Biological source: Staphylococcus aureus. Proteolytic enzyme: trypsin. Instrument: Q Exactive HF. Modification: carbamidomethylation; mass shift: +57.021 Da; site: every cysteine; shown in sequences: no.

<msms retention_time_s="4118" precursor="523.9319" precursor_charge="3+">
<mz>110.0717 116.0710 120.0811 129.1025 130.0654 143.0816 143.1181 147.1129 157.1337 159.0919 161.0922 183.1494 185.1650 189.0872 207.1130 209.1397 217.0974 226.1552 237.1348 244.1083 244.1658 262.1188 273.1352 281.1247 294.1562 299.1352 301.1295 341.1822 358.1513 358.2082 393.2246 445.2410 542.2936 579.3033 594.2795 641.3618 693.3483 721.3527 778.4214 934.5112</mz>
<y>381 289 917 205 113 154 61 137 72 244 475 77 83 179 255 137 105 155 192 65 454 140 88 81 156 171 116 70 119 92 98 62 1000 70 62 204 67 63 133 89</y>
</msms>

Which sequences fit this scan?
TSFNWGVHVPSNPK
Chance of being right: 0.99

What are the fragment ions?
y1 at 147.1129; y2 at 244.1658; y3 at 358.2082; y4 at 445.2410; y5 at 542.2936; y6 at 641.3618; y7 at 778.4214; y9 at 934.5112; b2 at 189.0872; y1-H2O at 129.1025; y2-H2O at 226.1552; y3-NH3 at 341.1822; a2 at 161.0922; int(VH-CO) at 209.1397; int(VH) at 237.1348; int(WG) at 244.1083; int(FN) at 262.1188; int(NW-CO) at 273.1352; int(PSN-H2O) at 281.1247; int(GVH) at 294.1562; int(PSN) at 299.1352; int(NW) at 301.1295; int(NWG) at 358.1513; int(GVHV) at 393.2246; immonium H at 110.0717; immonium F at 120.0811; immonium W at 159.0919